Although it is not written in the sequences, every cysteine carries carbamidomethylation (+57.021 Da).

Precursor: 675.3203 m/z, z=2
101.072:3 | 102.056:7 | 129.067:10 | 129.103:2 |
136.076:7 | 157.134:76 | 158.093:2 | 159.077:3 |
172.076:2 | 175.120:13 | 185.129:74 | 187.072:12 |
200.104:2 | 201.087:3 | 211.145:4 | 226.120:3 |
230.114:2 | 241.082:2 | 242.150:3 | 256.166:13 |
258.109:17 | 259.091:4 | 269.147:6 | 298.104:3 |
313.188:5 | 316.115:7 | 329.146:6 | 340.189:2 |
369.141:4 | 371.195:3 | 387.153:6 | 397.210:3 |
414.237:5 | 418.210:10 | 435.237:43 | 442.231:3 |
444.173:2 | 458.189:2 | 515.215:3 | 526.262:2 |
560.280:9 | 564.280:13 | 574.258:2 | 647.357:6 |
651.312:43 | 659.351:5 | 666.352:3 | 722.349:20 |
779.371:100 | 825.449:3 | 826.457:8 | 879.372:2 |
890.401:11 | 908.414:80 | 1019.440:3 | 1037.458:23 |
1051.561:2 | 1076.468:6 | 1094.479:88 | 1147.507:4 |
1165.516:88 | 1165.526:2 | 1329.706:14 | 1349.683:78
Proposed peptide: ALAGEEGASEPYR - very strong, 99%
Calculated mass: 1348.6259 Da; Share of listed intensity explained: 82%; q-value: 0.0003; Measured neutral mass: 1348.626 Da
Explained peaks:
101.072:3 [int AG-CO] | 102.056:7 [imm(E)] | 129.067:10 [int AG] | 129.103:2 [unassigned] |
136.076:7 [imm(Y)] | 157.134:76 [a2] | 158.093:2 [y1-NH3] | 159.077:3 [int AS] |
172.076:2 [unassigned] | 175.120:13 [y1] | 185.129:74 [b2] | 187.072:12 [int GE] |
200.104:2 [unassigned] | 201.087:3 [unassigned] | 211.145:4 [unassigned] | 226.120:3 [unassigned] |
230.114:2 [unassigned] | 241.082:2 [int EE-H2O] | 242.150:3 [int LAG] | 256.166:13 [b3] |
258.109:17 [int AGE] | 259.091:4 [int EE] | 269.147:6 [unassigned] | 298.104:3 [int GEE-H2O] |
313.188:5 [b4] | 316.115:7 [int GEE] | 329.146:6 [unassigned] | 340.189:2 [unassigned] |
369.141:4 [unassigned] | 371.195:3 [int LAGE] | 387.153:6 [int AGEE] | 397.210:3 [unassigned] |
414.237:5 [a5] | 418.210:10 [y3-NH3] | 435.237:43 [y3] | 442.231:3 [b5] |
444.173:2 [unassigned] | 458.189:2 [unassigned] | 515.215:3 [unassigned] | 526.262:2 [unassigned] |
560.280:9 [unassigned] | 564.280:13 [y4] | 574.258:2 [y11-H2O++] | 647.357:6 [unassigned] |
651.312:43 [y5] | 659.351:5 [unassigned] | 666.352:3 [unassigned] | 722.349:20 [y6] |
779.371:100 [y7] | 825.449:3 [unassigned] | 826.457:8 [unassigned] | 879.372:2 [unassigned] |
890.401:11 [y8-H2O] | 908.414:80 [y8] | 1019.440:3 [y9-H2O] | 1037.458:23 [y9] |
1051.561:2 [unassigned] | 1076.468:6 [y10-H2O] | 1094.479:88 [y10] | 1147.507:4 [y11-H2O] |
1165.516:88 [y11] | 1165.526:2 [unassigned] | 1329.706:14 [unassigned] | 1349.683:78 [unassigned]

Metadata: The sample was obtained from Enterobacter cloacae. Sample details: strain: ATCC 23355; material: cell lysate; extract: streptavidin enrichment of click-labelled proteins. The proteins underwent trypsin digestion. Note that the instrument was Q Exactive Plus. Fragment peaks have been charge-reduced to 1+ wherever their charge could be determined.